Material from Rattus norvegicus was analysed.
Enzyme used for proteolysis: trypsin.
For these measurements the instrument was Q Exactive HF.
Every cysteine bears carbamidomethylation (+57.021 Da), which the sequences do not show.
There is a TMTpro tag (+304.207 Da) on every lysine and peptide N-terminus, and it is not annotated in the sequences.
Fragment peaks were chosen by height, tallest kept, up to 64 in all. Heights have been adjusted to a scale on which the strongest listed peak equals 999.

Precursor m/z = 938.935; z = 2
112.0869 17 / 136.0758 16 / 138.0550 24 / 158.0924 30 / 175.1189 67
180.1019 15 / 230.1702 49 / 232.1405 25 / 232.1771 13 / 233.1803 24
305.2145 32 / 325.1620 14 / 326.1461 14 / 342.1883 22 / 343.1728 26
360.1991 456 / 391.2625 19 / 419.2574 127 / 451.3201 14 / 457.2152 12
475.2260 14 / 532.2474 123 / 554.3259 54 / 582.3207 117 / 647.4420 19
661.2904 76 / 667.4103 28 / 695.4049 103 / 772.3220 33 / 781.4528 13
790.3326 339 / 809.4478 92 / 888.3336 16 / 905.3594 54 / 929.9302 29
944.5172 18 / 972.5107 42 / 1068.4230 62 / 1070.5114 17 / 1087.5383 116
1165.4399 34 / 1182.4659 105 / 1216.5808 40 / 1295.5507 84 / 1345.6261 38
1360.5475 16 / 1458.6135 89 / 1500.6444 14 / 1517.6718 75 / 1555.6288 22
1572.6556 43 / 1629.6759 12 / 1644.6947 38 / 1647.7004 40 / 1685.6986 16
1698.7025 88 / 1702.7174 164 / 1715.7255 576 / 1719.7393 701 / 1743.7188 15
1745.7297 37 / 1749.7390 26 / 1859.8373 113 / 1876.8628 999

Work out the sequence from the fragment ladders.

The neutral mass calculated from the precursor m/z 938.935 and charge 2+ is 1875.855 Da.

The y series goes from the C-terminus, and its starting value is water plus a proton (19.018):
y1 175.1189: +156.1011 = R
y2 232.1405: +57.0216 = G
y3 360.1991: +128.0586 = Q
y4 475.2260: +115.0269 = D
y5 532.2474: +57.0214 = G
y6 661.2904: +129.0430 = E
y7 790.3326: +129.0422 = E
y8 905.3594: +115.0268 = D
y9 1068.4230: +163.0636 = Y
y10 1182.4659: +114.0429 = N
y11 1295.5507: +113.0848 = L/I
y12 1458.6135: +163.0628 = Y
Final y -> MH+: 418.25 = N with the terminal +304.21

For the b series, read from the N-terminus and start from a proton (1.007):
b1 419.2574: +418.2501 = N with the terminal +304.21
b2 582.3207: +163.0633 = Y
b3 695.4049: +113.0842 = L/I
b4 809.4478: +114.0429 = N
b5 972.5107: +163.0629 = Y
b6 1087.5383: +115.0276 = D
b7 1216.5808: +129.0425 = E
b8 1345.6261: +129.0453 = E
b10 1517.6718: +172.0457 = possibly D + G
Remaining mass between the last b ion and MH+ - H2O: 341.18 = a gap (residues unknown)

The match is the peptide NYLNYDEEGDQGR. Its calculated mass is 1875.856 Da. Telling L from I takes more than these masses.

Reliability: 99%
Annotation: y1+ at 175.1189; y2+ at 232.1405; y3+ at 360.1991; y4+ at 475.2260; y5+ at 532.2474; y6+ at 661.2904; y7+ at 790.3326; y8+ at 905.3594; y9+ at 1068.4230; y10+ at 1182.4659; y11+ at 1295.5507; y12+ at 1458.6135; b1+ at 419.2574; b2+ at 582.3207; b3+ at 695.4049; b4+ at 809.4478; b5+ at 972.5107; b6+ at 1087.5383; b7+ at 1216.5808; b8+ at 1345.6261; b10+ at 1517.6718; y1-NH3+ at 158.0924; y3-H2O+ at 342.1883; y3-NH3+ at 343.1728; y4-H2O+ at 457.2152; y7-H2O+ at 772.3220; y8-NH3+ at 888.3336; y10-NH3+ at 1165.4399; b6-NH3+ at 1070.5114; b10-NH3+ at 1500.6444; a1+ at 391.2625; a2+ at 554.3259; a3+ at 667.4103; a4+ at 781.4528; a5+ at 944.5172; precursor-H2O++ at 929.9302; precursor+ at 1876.8628; immonium R-NH3 at 112.0869; immonium Y at 136.0758; tag ion at 305.2145